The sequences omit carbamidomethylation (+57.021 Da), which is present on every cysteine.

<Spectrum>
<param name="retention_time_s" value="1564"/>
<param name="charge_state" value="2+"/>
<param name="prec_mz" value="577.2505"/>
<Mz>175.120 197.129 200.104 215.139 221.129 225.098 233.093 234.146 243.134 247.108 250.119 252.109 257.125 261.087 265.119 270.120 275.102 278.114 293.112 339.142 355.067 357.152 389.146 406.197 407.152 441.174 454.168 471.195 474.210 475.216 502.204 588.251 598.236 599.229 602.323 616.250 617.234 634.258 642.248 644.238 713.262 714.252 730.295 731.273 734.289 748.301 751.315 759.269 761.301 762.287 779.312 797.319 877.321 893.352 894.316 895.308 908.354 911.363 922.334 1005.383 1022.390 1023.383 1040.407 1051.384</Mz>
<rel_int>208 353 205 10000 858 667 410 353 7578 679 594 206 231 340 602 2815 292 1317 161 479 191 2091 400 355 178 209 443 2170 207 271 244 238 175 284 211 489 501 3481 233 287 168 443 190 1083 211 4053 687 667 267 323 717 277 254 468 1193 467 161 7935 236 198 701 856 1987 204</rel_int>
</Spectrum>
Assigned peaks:
270.120 → y2 +HN
357.152 → y3 +S
471.195 → y4 +N
634.258 → y5 +Y
748.301 → y6 +N
911.363 → y7 +Y
1040.407 → y8 +E
243.134 → b2 +LE
406.197 → b3 +Y
252.109 → y2-H2O
339.142 → y3-H2O
454.168 → y4-NH3
616.250 → y5-H2O
617.234 → y5-NH3
730.295 → y6-H2O
731.273 → y6-NH3
893.352 → y7-H2O
1022.390 → y8-H2O
1023.383 → y8-NH3
215.139 → a2
225.098 → internal-SH
250.119 → internal-YN-CO
265.119 → internal-EY-CO
275.102 → internal-EY-H2O
278.114 → internal-YN
293.112 → internal-EY
441.174 → internal-YNY
502.204 → internal-YNSH
Peptide matches: {"LEYNYNSHN": "99%"}
Explained intensity: 80%; Cleavages seen: 7 of 8; Protein match: Green fluorescent protein (GFP, P42212); Position in protein: 141-149; Termini: one end was not made by the enzyme; Order not fixed by the main ion series: H8-N9

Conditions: The specimen is from Rattus rattus. The sample: treatment: vehicle (DMSO). Digestion was done with trypsin. Acquisition: HCD on LTQ Orbitrap Elite.